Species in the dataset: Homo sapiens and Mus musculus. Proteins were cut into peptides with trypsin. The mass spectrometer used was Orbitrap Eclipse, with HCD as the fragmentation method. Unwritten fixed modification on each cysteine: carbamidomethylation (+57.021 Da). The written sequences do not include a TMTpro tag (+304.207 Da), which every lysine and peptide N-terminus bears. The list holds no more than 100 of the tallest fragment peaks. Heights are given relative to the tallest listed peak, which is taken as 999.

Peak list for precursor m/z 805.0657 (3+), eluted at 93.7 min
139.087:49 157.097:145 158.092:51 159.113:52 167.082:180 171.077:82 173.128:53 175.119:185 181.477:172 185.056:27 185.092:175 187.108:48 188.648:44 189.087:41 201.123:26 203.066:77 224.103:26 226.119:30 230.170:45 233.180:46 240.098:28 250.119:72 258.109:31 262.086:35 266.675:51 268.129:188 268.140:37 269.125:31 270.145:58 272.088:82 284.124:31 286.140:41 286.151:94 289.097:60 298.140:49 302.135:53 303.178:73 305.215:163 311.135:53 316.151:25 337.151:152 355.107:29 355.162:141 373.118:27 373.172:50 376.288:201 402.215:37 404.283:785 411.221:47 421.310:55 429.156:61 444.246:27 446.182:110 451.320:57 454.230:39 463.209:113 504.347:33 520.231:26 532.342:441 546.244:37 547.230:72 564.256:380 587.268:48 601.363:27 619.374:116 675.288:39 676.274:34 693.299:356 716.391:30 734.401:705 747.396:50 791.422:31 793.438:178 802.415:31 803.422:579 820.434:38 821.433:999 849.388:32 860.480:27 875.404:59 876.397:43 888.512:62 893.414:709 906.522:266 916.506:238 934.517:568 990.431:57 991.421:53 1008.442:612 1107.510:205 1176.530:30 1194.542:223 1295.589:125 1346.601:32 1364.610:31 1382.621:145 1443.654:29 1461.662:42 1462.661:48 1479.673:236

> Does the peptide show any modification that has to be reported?
No modifications to list.

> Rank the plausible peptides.
VQSDSLPSTSVDSIETCQR - 99%

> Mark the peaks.
175.119 y1
303.178 y2
463.209 y3
564.256 y4
693.299 y5
893.414 y7
1008.442 y8
1107.510 y9
1194.542 y10
1295.589 y11
1382.621 y12
1479.673 y13
404.283 b1
532.342 b2
619.374 b3
734.401 b4
821.433 b5
934.517 b6
158.092 y1-NH3
286.151 y2-NH3
446.182 y3-NH3
546.244 y4-H2O
547.230 y4-NH3
675.288 y5-H2O
676.274 y5-NH3
875.404 y7-H2O
876.397 y7-NH3
990.431 y8-H2O
991.421 y8-NH3
1176.530 y10-H2O
1364.610 y12-H2O
1461.662 y13-H2O
1462.661 y13-NH3
601.363 b3-H2O
716.391 b4-H2O
803.422 b5-H2O
916.506 b6-H2O
376.288 a1
504.347 a2
793.438 a5
906.522 a6
157.097 internal PS-CO
159.113 internal SV-CO
167.082 internal PS-H2O
171.077 internal ST-H2O
173.128 internal SL-CO
185.056 internal SD-H2O
185.092 internal PS
187.108 internal SV
189.087 internal ST
201.123 internal SL
203.066 internal SD
262.086 internal TC
268.129 internal PST-H2O
284.124 internal SVD-H2O
286.140 internal PST
289.097 internal CQ
298.140 internal DSL-H2O
302.135 internal SVD
316.151 internal DSL
373.172 internal PSTS
587.268 internal PSTSVD
305.215 intact tag

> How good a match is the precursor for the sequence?
The deviation from the calculated m/z of 805.0661 is -0.4 ppm.